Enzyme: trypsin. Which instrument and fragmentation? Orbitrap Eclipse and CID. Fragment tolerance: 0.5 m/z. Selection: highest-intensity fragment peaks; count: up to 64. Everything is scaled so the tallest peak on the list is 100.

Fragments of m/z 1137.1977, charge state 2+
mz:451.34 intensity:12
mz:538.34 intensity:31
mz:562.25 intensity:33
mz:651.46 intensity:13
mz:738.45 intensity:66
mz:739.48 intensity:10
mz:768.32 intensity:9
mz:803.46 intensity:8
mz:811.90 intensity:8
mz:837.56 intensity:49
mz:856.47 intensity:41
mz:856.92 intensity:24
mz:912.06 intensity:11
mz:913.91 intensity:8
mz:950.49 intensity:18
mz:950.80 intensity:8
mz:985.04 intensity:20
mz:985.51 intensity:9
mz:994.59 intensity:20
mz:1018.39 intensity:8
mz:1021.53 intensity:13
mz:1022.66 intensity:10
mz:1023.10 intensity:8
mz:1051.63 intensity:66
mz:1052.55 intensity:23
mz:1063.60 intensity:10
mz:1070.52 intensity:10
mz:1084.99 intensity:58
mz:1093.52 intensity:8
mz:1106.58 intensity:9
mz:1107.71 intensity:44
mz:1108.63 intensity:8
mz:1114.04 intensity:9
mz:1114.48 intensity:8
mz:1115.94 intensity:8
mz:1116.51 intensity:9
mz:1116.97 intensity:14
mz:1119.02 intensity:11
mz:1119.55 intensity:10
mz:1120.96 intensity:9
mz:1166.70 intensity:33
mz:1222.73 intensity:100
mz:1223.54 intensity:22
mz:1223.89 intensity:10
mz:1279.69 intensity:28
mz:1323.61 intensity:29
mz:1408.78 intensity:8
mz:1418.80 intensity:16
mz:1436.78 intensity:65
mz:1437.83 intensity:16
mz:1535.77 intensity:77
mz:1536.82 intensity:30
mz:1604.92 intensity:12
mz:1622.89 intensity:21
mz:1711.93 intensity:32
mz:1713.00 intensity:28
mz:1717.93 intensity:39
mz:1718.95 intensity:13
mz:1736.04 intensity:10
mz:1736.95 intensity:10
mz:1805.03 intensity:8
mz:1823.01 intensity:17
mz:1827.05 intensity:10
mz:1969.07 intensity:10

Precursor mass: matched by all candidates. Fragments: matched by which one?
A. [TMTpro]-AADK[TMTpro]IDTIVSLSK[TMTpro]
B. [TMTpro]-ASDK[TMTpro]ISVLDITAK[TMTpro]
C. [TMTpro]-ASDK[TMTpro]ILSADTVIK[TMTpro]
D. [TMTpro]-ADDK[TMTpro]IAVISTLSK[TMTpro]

A.

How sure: high
Annotated peaks: 451.34 [y1], 538.34 [y2], 562.25 [b3], 651.46 [y3], 738.45 [y4], 739.48 [y4+i], 811.90 [b10^2], 837.56 [y5], 856.47 [y10^2], 912.06 [b12^2], 913.91 [y11^2], 950.49 [y6], 994.59 [b4], 1051.63 [y7], 1052.55 [y7+i], 1107.71 [b5], 1108.63 [b5+i], 1166.70 [y8], 1222.73 [b6], 1223.54 [b6+i], 1279.69 [y9], 1323.61 [b7], 1408.78 [a8], 1418.80 [b8-18], 1436.78 [b8], 1437.83 [b8+i], 1535.77 [b9], 1536.82 [b9+i], 1604.92 [b10-18], 1622.89 [b10], 1711.93 [y10], 1713.00 [y10+i], 1717.93 [b11-18], 1736.04 [b11], 1736.95 [b11+i], 1805.03 [b12-18], 1823.01 [b12], 1827.05 [y11]